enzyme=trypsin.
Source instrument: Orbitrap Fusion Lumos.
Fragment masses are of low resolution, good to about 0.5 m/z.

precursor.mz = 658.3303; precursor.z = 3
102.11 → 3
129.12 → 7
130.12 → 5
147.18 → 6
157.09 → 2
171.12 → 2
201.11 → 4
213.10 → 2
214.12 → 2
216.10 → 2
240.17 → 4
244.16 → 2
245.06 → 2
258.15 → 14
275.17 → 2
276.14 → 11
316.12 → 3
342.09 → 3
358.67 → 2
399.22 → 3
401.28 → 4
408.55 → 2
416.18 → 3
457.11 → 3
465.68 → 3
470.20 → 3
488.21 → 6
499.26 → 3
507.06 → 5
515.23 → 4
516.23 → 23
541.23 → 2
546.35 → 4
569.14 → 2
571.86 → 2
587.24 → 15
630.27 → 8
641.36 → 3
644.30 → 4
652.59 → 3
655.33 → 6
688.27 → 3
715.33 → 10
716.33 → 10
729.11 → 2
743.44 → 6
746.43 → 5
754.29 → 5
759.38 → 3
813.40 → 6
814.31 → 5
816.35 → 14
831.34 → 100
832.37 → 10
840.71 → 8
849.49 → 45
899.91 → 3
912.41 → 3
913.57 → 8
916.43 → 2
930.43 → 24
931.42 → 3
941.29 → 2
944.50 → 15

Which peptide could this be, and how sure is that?
M[+15.9949]SLPPVLSDGEDDLLVEK
Conf.: probable

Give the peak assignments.
147.18 = y1 +K | 276.14 = y2 +E | 488.21 = y4 +LV | 716.33 = y6 +DL | 358.67 = y6 2+ | 831.34 = y7 +D | 416.18 = y7 2+ | 913.57 = y17 2+ | 641.36 = b6 | 754.29 = b7 +L | 743.44 = b14 2+ | 849.49 = b16 2+ +LV | 258.15 = y2-H2O | 832.37 = y7 M+1